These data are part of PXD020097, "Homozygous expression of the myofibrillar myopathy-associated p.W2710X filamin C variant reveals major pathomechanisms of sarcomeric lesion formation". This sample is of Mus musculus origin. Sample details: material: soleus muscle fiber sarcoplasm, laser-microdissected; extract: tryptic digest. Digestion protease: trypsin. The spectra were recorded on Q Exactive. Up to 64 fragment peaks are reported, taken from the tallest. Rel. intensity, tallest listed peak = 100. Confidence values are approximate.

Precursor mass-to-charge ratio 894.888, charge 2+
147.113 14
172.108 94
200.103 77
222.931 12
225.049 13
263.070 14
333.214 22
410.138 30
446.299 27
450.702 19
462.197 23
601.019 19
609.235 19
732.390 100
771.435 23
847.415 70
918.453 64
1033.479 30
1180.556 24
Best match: [Carbamidomethyl]-AAFDM[Oxidation]FDADGGGDISVK
Est. probability: 75%
Neutral mass: 1787.761 Da
Matched peaks:
  147.113 y1
  172.108 a2
  200.103 b2
  263.070 DM[Oxidation] internal
  333.214 y3
  410.138 FDM[Oxidation] internal
  446.299 y4
  462.197 b4
  609.235 b5
  732.390 y8
  847.415 y9
  918.453 y10
  1033.479 y11
  1180.556 y12